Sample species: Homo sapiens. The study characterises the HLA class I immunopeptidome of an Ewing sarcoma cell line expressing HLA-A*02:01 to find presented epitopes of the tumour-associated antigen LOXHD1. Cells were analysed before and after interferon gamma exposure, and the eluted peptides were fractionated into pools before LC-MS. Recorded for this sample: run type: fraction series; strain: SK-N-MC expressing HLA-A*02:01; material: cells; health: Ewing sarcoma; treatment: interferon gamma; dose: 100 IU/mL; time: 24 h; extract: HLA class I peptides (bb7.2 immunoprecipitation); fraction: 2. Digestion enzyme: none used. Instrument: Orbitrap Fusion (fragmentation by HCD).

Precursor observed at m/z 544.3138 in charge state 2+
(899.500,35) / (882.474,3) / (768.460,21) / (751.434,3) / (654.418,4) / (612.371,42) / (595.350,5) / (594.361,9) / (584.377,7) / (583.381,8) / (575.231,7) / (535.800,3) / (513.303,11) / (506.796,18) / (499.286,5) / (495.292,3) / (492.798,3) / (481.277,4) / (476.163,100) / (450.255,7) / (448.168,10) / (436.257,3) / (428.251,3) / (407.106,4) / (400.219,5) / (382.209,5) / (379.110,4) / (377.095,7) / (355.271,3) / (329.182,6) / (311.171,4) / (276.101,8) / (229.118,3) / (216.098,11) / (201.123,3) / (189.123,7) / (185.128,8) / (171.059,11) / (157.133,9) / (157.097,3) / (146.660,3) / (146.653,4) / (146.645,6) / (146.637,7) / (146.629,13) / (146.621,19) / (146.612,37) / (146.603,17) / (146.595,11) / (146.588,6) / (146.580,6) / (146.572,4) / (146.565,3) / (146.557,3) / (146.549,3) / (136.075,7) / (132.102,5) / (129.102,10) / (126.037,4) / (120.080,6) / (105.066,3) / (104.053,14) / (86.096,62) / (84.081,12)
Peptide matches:
- KILDIANMLG [confident]
PTMs: none; Calculated monoisotopic mass: 1086.6107 Da; Precursor error: +2.1 ppm; Backbone bonds with an ion: 6 of 9; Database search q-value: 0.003; Protein match: Golgi SNAP receptor complex member 2 (GOSR2, O14653); Position in protein: 164-173; Taxon: Homo sapiens; Stretches of unproven order: K1-L3, D4-I5
Ion assignments:
(899.500,35) b(8) / (882.474,3) b(8)-NH3 / (768.460,21) b(7) / (751.434,3) b(7)-NH3 / (654.418,4) b(6) / (612.371,42) none / (595.350,5) none / (594.361,9) none / (584.377,7) none / (583.381,8) b(5) / (575.231,7) none / (535.800,3) p-NH3++ / (513.303,11) none / (506.796,18) b(9)++ / (499.286,5) none / (495.292,3) none / (492.798,3) none / (481.277,4) none / (476.163,100) none / (450.255,7) b(8)++ / (448.168,10) none / (436.257,3) none / (428.251,3) none / (407.106,4) none / (400.219,5) none / (382.209,5) none / (379.110,4) none / (377.095,7) none / (355.271,3) b(3) / (329.182,6) none / (311.171,4) none / (276.101,8) none / (229.118,3) none / (216.098,11) none / (201.123,3) none / (189.123,7) y(2) / (185.128,8) none / (171.059,11) none / (157.133,9) none / (157.097,3) none / (146.660,3) none / (146.653,4) none / (146.645,6) none / (146.637,7) none / (146.629,13) none / (146.621,19) none / (146.612,37) none / (146.603,17) none / (146.595,11) none / (146.588,6) none / (146.580,6) none / (146.572,4) none / (146.565,3) none / (146.557,3) none / (146.549,3) none / (136.075,7) none / (132.102,5) none / (129.102,10) none / (126.037,4) none / (120.080,6) none / (105.066,3) none / (104.053,14) imm(M) / (86.096,62) imm(L/I) / (84.081,12) imm(K-NH3)